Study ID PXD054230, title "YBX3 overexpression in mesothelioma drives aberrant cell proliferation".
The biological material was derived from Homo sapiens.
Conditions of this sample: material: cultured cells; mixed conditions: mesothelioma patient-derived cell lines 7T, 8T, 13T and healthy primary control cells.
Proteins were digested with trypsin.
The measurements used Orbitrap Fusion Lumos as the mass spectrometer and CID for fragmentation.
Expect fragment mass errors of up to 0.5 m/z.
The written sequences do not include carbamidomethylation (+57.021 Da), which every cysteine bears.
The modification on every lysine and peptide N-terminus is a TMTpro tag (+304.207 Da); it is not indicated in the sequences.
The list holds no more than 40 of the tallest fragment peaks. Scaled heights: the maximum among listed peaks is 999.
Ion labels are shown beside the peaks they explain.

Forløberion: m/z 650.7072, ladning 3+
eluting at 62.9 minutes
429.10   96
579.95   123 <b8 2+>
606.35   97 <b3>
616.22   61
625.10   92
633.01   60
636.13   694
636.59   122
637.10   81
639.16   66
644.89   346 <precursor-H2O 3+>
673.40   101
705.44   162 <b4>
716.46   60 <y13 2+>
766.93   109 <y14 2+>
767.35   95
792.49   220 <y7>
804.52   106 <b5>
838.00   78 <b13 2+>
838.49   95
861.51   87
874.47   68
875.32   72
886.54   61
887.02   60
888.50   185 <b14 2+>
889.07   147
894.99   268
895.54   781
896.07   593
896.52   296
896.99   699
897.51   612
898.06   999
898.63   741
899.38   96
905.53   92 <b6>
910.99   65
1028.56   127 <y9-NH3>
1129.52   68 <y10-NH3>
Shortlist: {"LTSVVTPRPFGSQTR": "high"}
Mods: only the fixed ones | Formula: C80[13C]7H145N23[15N]2O25 | Calculated monoisotopic mass: 1949.1019 Da | Precursor error: -1.1 ppm | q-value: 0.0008 | Neutral mass: 1949.100 Da